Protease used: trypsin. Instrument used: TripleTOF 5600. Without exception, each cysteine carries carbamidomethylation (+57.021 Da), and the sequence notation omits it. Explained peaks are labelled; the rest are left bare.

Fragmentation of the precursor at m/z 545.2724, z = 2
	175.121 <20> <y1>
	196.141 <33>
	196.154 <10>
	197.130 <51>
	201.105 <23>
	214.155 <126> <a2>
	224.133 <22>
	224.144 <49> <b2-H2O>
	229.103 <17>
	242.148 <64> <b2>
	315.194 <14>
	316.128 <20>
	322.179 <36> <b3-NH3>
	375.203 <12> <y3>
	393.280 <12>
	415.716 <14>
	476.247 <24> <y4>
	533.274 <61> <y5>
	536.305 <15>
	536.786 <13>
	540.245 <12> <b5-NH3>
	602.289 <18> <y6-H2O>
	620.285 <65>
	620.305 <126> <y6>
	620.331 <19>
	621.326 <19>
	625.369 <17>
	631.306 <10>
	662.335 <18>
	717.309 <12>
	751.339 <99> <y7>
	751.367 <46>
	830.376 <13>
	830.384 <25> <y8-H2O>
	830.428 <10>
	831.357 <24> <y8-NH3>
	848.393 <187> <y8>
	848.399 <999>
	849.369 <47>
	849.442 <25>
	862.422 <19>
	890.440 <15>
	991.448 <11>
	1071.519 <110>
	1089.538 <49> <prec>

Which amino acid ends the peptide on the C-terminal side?
The residue is arginine (R).

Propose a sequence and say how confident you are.
1. QLPMSGTAER | 99%